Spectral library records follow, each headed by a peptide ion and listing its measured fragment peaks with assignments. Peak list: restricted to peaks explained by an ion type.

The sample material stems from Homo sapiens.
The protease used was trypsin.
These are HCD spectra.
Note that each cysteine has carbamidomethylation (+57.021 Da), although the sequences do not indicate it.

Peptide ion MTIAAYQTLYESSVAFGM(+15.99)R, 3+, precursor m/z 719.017
597.286 / 100 "y5"
533.288 / 71 "y5-CH4SO"
136.077 / 62 "imm Y"
526.250 / 59 "y4"
870.418 / 52 "y8"
379.177 / 50 "y3"
696.355 / 39 "y6"
999.475 / 39 "y9"
462.251 / 38 "y4-CH4SO"
806.420 / 37 "y8-CH4SO"
783.389 / 29 "y7"
488.257 / 29 "b5"
1162.531 / 27 "y10"
1098.533 / 27 "y10-CH4SO"
862.434 / 25 "b8-H2O"
975.508 / 25 "b9-H2O"
328.173 / 15 "b3-H2O"
293.116 / 15 "int. YE"
315.183 / 13 "y3-CH4SO"
779.386 / 13 "b7"
215.087 / 13 "b2-H2O"
880.436 / 12 "b8"
651.311 / 11 "b6"
935.470 / 10 "y9-CH4SO"
233.097 / 10 "b2"
993.530 / 9 "b9"
265.119 / 9 "int. YE-CO"
ID confidence: confident, 99%

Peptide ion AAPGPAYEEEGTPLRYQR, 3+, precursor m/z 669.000
621.978 / 100 "y16+++ iso1"
621.644 / 77 "y16+++"
883.437 / 60 "y15++"
770.879 / 40 "y12++"
854.925 / 39 "y14++"
806.399 / 28 "y13++"
931.964 / 27 "y16++"
689.348 / 24 "y11++"
155.083 / 12 "int. PG"
495.780 / 11 "y8++"
624.825 / 10 "y10++"
560.302 / 8 "y9++"
589.625 / 6 "y15+++ iso1"
127.088 / 6 "int. PG-CO"
115.088 / 5 "a2"
323.174 / 5 "int. APGP"
226.120 / 5 "int. APG"
169.099 / 4 "int. AP"
136.076 / 4 "imm Y"
589.293 / 4 "y15+++"
175.121 / 4 "y1"
141.103 / 4 "int. AP-CO"
143.083 / 3 "b2"
486.239 / 3 "int. PGPAY"
252.136 / 3 "int. PGP"
680.338 / 3 "y11-H2O++"
ID confidence: confident, 99%

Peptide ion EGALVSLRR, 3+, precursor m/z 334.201
315.706 / 100 "y5++"
372.248 / 64 "y6++"
266.172 / 50 "y4++"
407.767 / 27 "y7++"
175.119 / 22 "y1"
514.311 / 19 "y4-NH3"
436.278 / 12 "y8++"
531.336 / 12 "y4"
169.061 / 11 "b2-H2O"
185.165 / 10 "int. LV-CO"
157.134 / 10 "int. AL-CO"
306.701 / 7 "y5-H2O++"
185.129 / 5 "int. AL"
613.381 / 5 "y5-NH3"
307.197 / 5 "y5-NH3++"
314.194 / 4 "y2-NH3"
357.224 / 4 "int. SLR"
427.278 / 3 "y3-NH3"
213.160 / 3 "int. LV"
630.403 / 3 "y5"
456.292 / 3 "int. VSLR"
112.087 / 3 "imm R-NH3"
257.167 / 2 "y4-H2O++"
353.184 / 1 "b4-H2O"
444.305 / 1 "y3"
222.656 / 1 "y3++"
ID confidence: confident, 99%

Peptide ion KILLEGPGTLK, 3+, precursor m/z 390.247
258.162 / 100 "y5++"
572.339 / 96 "y6"
468.353 / 88 "b4"
515.317 / 77 "y5"
418.264 / 63 "y4"
355.269 / 58 "b3"
129.102 / 41 "y1-H2O"
683.370 / 35 "y7-H2O"
440.358 / 29 "a4"
400.253 / 29 "y4-H2O"
147.112 / 27 "y1"
286.672 / 25 "y6++"
337.258 / 24 "b3-H2O"
260.195 / 22 "y2"
256.127 / 21 "int. PGT"
327.274 / 20 "a3"
127.086 / 18 "int. GP-CO"
597.397 / 17 "b5"
238.117 / 16 "int. PGT-H2O"
701.382 / 16 "y7"
242.185 / 15 "b2"
361.243 / 15 "y3"
155.081 / 14 "int. GP"
654.417 / 14 "b6"
130.086 / 14 "y1-NH3"
ID confidence: confident, 99%